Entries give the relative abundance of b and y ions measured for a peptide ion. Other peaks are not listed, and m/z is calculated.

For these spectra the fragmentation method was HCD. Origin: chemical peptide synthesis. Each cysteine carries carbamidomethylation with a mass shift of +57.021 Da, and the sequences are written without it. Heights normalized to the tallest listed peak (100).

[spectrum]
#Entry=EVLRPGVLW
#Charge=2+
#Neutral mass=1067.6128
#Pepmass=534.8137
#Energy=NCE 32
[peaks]
205.097=100.00 <y1>
229.118=8.00 <b2>
318.181=39.99 <y2>
498.303=18.99 <b4>
571.324=12.00 <y5>
652.378=6.00 <b6>
727.425=16.00 <y6>
751.446=68.02 <b7>
840.509=54.00 <y7>
864.530=79.98 <b8>

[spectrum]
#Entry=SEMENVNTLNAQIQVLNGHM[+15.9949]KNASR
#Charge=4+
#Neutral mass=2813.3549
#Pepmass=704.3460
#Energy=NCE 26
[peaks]
175.119=6.98 <y1>
217.082=58.15 <b2>
348.122=6.98 <b3>
447.231=4.65 <y4>
477.165=13.95 <b4>
515.746=9.30 <y9++>
561.630=4.65 <y15+++>
572.288=25.59 <y10++>
591.208=11.63 <b5>
599.644=4.65 <y16+++>
621.822=37.21 <y11++>
685.852=76.76 <y12++>
690.276=27.91 <b6>
722.361=4.65 <y6>
742.394=81.40 <y13++>
804.319=6.98 <b7>
806.423=41.87 <y14++>
841.941=44.19 <y15++>
898.963=100.00 <y16++>
905.367=20.94 <b8>
955.505=25.59 <y17++>
1006.029=18.60 <y18++>
1063.050=18.60 <y19++>
1132.494=6.98 <b10>

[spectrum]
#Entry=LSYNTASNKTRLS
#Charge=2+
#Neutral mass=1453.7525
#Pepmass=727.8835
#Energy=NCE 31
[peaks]
201.123=24.00 <b2>
364.187=4.00 <b3>
375.235=17.00 <y3>
403.230=2.00 <y7++>
438.749=4.00 <y8++>
476.283=31.01 <y4>
478.230=10.00 <b4>
489.272=18.99 <y9++>
546.294=40.99 <y10++>
579.277=8.00 <b5>
604.378=16.00 <y5>
618.820=64.99 <b11++>
627.826=100.00 <y11++>
650.314=3.00 <b6>
671.341=87.01 <y12++>
675.362=18.01 <b12++>
718.421=28.00 <y6>
805.453=83.01 <y7>
876.490=85.01 <y8>
977.537=58.98 <y9>
1080.532=3.00 <b10>
1091.580=41.99 <y10>
1254.644=17.00 <y11>
1341.676=6.00 <y12>

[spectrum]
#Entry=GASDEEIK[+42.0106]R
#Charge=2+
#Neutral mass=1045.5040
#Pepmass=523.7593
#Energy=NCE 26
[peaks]
129.066=47.00 <b2>
175.119=37.99 <y1>
216.098=25.00 <b3>
331.125=15.00 <b4>
345.224=54.00 <y2>
358.701=7.00 <y5++>
416.214=9.00 <y6++>
458.309=75.98 <y3>
459.730=62.01 <y7++>
460.167=9.00 <b5>
495.249=9.00 <y8++>
587.351=100.00 <y4>
589.210=8.00 <b6>
702.294=5.00 <b7>
716.394=95.02 <y5>
831.421=75.98 <y6>
872.400=4.00 <b8>
918.453=87.99 <y7>

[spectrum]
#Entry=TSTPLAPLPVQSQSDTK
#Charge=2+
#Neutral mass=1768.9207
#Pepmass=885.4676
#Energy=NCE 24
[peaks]
248.160=3.00 <y2>
450.219=2.00 <y4>
500.271=8.00 <b5>
571.309=34.01 <b6>
600.317=5.00 <y11++>
635.836=8.00 <y12++>
665.310=3.00 <y6>
740.904=91.02 <y14++>
781.445=8.00 <b8>
791.428=18.99 <y15++>
793.369=4.00 <y7>
977.567=2.00 <b10>
989.490=25.00 <y9>
1102.574=2.00 <y10>
1199.627=100.00 <y11>
1270.664=15.00 <y12>
1383.748=2.00 <y13>
1480.801=4.00 <y14>